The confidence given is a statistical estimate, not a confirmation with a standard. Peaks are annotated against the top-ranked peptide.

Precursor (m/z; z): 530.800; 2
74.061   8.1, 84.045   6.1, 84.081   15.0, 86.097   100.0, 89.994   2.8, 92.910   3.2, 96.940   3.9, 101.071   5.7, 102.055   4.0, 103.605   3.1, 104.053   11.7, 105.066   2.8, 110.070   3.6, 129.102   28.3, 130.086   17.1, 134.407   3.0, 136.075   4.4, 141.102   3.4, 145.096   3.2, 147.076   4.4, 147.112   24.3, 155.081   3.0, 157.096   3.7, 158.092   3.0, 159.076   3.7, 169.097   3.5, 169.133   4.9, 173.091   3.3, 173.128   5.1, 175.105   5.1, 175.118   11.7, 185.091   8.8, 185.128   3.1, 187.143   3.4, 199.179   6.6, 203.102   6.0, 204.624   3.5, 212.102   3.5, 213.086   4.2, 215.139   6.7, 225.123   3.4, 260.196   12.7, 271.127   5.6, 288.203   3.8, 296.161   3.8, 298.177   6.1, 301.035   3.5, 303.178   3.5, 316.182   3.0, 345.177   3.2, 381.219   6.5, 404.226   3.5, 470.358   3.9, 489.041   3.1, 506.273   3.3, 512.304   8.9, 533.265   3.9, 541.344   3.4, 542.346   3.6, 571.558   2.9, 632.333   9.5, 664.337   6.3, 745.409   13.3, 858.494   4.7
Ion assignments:
175.118 → y1+
303.178 → y2+
404.226 → y3+
533.265 → y4+
632.333 → y5+
745.409 → y6+
858.494 → y7+
203.102 → b2+
316.182 → b3+
158.092 → y1-NH3+
185.091 → b2-H2O+
298.177 → b3-H2O+
74.061 → a1+
175.105 → a2+
84.045 → immonium E-H2O
86.097 → immonium L/I
101.071 → immonium Q
102.055 → immonium E
Potential peptides:
1. TTILVETQR [very strong, 99%]
Formula: C45H81N13O16 | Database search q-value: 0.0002 | Residues whose order the peaks leave open: none

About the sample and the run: Sample organism: Nitrospira moscoviensis. Sample details: run type: fraction series; strain: M-1; genome: NZ_CP011801.1; material: cells; medium: NOB mineral salts medium with nitrite; setting: membrane bioreactor, steady state; extract: soluble protein fraction, high pH reversed-phase fractionated; fraction: high pH fraction 2. For digestion, trypsin was used. Instrument = Q Exactive.